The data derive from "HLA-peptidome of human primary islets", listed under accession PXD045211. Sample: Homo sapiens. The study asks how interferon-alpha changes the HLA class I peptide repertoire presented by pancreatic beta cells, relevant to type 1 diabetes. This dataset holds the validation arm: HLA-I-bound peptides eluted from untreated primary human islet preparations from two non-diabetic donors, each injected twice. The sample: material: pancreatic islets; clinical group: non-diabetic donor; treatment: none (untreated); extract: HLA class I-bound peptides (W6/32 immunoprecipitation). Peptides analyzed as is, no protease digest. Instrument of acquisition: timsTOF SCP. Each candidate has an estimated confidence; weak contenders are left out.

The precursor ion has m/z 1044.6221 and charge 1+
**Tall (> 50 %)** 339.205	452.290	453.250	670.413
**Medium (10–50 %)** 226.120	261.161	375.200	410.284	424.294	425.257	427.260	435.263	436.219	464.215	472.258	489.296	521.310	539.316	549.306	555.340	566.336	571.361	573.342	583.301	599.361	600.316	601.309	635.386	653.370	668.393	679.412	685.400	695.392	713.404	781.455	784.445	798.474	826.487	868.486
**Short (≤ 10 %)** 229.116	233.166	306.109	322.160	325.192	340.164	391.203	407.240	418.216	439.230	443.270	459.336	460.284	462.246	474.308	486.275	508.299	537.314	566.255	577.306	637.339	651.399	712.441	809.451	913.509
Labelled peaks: y5 = 573.342, y6 = 670.413, y7 = 784.445, b2 = 261.161, b3 = 375.200, b4 = 472.258, b5 = 600.316, b6 = 713.404, b7 = 826.487, b8 = 913.509, y5-H2O = 555.340, y6-NH3 = 653.370, b5-NH3 = 583.301, b6-H2O = 695.392, b7-NH3 = 809.451, a2 = 233.166, a6 = 685.400, int. INP = 325.192, int. PQL = 339.205, int. NPQ = 340.164, int. PQLL = 452.290, int. INPQ = 453.250, int. PQLLS = 539.316, b5+i = 601.309
Peptide call: FINPQLLSI (prob. 0.99)
Modifications: none; Formula: C50H81N11O13; Share of listed intensity explained: 57%; Backbone bonds with an ion: 7 of 8; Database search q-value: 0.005; From protein: ATP-binding cassette sub-family C member 3 (ABCC3, O15438); Position in protein: 326-334; Protein's organism: Homo sapiens; Neutral mass: 1043.615 Da; Order not fixed by the main ion series: F1-I2